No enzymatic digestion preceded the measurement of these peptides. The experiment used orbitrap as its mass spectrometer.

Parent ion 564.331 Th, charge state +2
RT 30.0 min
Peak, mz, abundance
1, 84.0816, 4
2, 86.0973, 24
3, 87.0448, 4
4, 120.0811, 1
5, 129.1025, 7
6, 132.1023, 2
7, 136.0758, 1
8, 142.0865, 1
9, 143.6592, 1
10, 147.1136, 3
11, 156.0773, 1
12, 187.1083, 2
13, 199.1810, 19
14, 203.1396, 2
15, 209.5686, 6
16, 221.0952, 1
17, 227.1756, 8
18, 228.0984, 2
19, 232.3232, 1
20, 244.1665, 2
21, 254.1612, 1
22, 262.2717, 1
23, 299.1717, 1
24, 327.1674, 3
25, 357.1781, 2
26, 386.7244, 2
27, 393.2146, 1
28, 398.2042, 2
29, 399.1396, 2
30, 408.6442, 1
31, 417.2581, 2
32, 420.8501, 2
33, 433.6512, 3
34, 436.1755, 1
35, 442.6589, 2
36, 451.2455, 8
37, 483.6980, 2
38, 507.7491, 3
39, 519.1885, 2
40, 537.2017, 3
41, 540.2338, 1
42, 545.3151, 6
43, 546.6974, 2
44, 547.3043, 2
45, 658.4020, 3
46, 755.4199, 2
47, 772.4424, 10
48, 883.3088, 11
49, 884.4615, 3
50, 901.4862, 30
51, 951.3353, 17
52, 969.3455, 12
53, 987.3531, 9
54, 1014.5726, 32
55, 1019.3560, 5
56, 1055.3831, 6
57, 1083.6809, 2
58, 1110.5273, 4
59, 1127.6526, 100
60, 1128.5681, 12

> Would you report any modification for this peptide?
No, nothing to report.

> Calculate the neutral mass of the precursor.
That works out to 1126.647 Da: (m/z − 1.00728) × 2.

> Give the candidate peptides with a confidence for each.
ILENIQRNK (confidence 99%)

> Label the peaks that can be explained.
  84.0816 imm(K-NH3)
  86.0973 imm(L/I)
  129.1025 y1-H2O
  147.1136 y1
  199.1810 a2
  227.1756 b2
  357.1781 LEN internal
  386.7244 y6^2+
  417.2581 y3
  451.2455 y7^2+
  545.3151 y4
  658.4020 y5
  755.4199 y6-NH3
  772.4424 y6
  884.4615 y7-NH3
  901.4862 y7
  1014.5726 y8
  1127.6526 p

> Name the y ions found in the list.
y1, y3, y4, y5, y6, y7 and y8.

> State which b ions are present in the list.
b2.

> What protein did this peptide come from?
General transcription and DNA repair factor IIH helicase subunit XPD (ERCC2, P18074), residues 557 to 565.

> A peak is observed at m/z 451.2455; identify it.
At m/z 451.2455: y7^2+, corresponding to the last 7 residues (ENIQRNK), charge 2+.